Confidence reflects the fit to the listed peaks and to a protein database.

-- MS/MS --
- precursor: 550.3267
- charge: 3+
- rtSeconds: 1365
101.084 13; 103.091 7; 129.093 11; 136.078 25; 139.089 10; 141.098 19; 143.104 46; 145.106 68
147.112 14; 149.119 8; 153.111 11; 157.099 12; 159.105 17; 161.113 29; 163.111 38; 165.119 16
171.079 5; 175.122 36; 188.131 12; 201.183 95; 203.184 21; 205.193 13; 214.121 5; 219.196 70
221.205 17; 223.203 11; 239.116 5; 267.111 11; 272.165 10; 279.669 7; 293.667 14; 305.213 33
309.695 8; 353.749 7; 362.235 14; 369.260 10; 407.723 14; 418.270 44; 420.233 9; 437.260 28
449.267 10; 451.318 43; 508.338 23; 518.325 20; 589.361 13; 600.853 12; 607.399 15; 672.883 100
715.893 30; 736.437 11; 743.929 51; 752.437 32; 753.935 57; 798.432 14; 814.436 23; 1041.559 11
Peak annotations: y1 (175.122), b3++ (293.667), whole tag (305.213), y3++ (353.749), b1 (362.235), b5++ (407.723), y4++ (418.270), b2 (449.267), y7++ (600.853), b5 (814.436)
Candidates:
- [+304.2054]-GSHLDEVK[+304.2054]R, probability 90%
Calculated mass: 1647.9518 Da | Error: +3.9 ppm | Explained intensity: 16% | Cleavages seen: 6 of 8 | Measured neutral mass: 1647.958 Da | Stretches of unproven order: L4-D5, V7-K8

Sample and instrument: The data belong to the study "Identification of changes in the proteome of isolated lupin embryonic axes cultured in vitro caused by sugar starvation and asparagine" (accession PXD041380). Species listed for the study: Lupinus albus and Lupinus mutabilis. The sample: material: embryonic axes; time: 96 h in vitro culture; medium: Heller medium. Enzymatic digestion was performed using trypsin. Spectra from Q Exactive.